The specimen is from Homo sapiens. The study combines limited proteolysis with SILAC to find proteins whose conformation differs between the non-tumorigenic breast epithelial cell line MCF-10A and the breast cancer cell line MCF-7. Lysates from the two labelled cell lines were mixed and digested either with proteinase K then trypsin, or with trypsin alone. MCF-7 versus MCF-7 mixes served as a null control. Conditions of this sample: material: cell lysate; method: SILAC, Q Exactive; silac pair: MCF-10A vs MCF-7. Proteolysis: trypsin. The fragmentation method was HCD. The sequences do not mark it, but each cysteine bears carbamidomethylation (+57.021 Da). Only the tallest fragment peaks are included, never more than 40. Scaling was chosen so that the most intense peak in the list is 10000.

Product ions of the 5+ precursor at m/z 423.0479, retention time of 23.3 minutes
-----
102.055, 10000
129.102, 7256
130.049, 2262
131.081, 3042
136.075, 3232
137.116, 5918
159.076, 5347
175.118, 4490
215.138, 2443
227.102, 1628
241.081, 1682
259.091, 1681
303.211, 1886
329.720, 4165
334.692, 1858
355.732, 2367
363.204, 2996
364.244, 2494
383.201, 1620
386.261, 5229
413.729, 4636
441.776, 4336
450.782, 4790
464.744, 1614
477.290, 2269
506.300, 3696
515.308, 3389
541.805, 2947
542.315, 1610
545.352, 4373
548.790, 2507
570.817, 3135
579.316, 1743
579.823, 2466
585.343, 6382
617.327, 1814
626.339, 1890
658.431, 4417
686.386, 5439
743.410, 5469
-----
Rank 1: KKGAKLTPEEEEILNKKR (confident)
Mods: none; Elemental formula: C92H163N27O29; Precursor mass error: -3.7 ppm; Matched intensity: 58%; Bond coverage: 10 of 17; From protein: Small ribosomal subunit protein eS8 (RPS8, P62241); Measured neutral mass: 2110.203 Da
Explained peaks: 175.118 = y1, 303.211 = y2, 545.352 = y4, 658.431 = y5, 329.720 = y5^2, 386.261 = y6^2, 450.782 = y7^2, 515.308 = y8^2, 579.823 = y9^2, 129.102 = b2^2, 364.244 = b7^2, 477.290 = b9^2, 541.805 = b10^2, 441.776 = y7-H2O^2, 506.300 = y8-H2O^2, 570.817 = y9-H2O^2, 355.732 = b7-NH3^2, 215.138 = int(LT), 227.102 = int(PE), 241.081 = int(EE-H2O), 259.091 = int(EE), 102.055 = imm(E)